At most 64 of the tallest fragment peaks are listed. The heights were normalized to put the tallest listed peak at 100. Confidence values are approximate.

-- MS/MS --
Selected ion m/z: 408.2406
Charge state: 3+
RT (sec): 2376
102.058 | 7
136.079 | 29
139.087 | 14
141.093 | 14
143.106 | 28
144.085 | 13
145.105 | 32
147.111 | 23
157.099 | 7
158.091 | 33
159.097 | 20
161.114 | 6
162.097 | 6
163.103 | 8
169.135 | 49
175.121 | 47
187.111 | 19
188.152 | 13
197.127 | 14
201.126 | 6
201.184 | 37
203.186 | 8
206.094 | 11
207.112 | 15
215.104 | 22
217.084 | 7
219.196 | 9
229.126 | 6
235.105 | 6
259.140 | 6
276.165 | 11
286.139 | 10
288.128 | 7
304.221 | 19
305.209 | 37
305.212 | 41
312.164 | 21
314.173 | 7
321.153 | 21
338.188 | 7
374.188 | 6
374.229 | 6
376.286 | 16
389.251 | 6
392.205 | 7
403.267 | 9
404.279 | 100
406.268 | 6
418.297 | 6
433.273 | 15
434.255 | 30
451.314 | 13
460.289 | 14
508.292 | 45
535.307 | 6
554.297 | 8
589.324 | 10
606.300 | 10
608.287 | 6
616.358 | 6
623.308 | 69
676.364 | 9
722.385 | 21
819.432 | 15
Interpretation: [iTRAQ8plex]-VPVDVAYR, 99%
Backbone bonds with an ion: 6 of 7
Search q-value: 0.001
Precursor neutral mass: 1221.700 Da
Peak assignments: [(136.079, "immonium Y"), (158.091, "y1-NH3+"), (175.121, "y1+"), (286.139, "internal-DVA"), (305.212, "intact tag"), (312.164, "y5++"), (314.173, "internal-VDV"), (321.153, "y2-NH3+"), (338.188, "y2+"), (376.286, "a1+"), (404.279, "b1+"), (508.292, "y4+"), (606.300, "y5-NH3+"), (623.308, "y5+"), (722.385, "y6+"), (819.432, "y7+")]

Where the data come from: This one is from Homo sapiens. Conditions of this sample: strain: Calu-3; material: cells. Peptides were produced with trypsin as the protease. The instrument was TripleTOF 5600.